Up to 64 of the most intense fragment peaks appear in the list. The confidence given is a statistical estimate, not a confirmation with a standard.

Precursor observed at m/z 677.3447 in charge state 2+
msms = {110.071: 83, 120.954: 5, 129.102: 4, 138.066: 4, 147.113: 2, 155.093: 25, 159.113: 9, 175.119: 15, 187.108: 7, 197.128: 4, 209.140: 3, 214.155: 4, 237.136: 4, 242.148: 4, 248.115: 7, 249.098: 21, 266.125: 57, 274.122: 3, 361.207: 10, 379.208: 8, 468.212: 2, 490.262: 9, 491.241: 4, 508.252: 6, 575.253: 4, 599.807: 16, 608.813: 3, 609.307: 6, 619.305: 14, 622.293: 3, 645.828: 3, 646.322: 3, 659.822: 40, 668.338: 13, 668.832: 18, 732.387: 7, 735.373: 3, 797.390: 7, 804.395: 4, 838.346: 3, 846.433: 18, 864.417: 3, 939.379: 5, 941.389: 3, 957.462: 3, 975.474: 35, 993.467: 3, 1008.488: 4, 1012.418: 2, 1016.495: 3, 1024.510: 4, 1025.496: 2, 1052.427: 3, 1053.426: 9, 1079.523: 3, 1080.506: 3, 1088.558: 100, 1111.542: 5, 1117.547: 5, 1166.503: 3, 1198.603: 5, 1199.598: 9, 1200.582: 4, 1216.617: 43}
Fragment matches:
immonium H	110.071
int SV-CO	159.113
y1	175.119
int SV	187.108
b2-H2O	248.115
b2-NH3	249.098
b2	266.125
b3	379.208
y4	490.262
b4	508.252
y10-H2O(2+)	599.807
y10(2+)	608.813
y5	619.305
b5	622.293
p-H2O(2+)	668.338
p-NH3(2+)	668.832
y6	732.387
b6	735.373
y7	846.433
b7	864.417
y8-H2O	957.462
y8	975.474
b8	993.467
y9	1088.558
y10-H2O	1198.603
y10-NH3	1199.598
y10	1216.617
Best candidate: HQLENLEESVR
Probability correct: 99%
Other candidates: n/a
Modifications: none
Bonds covered: 9 of 10
Neutral mass: 1352.675 Da
Residues whose order the peaks leave open: S9-V10
Another precursor seems to contribute: AAVSGGISTVM[Oxidation]STR, 2+, precursor 676.84. Ions: b3 242.148, y5 609.307, y10 1024.510, y11 1111.542

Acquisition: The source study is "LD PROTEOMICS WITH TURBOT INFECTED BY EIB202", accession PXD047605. Species sampled: Scophthalmus maximus. Recorded for this sample: material: liver lipid droplets; time: 48 hours post-injection; treatment: PBS injection (control). Digestion enzyme: trypsin. Acquisition details: instrument Q Exactive HF, fragmentation HCD.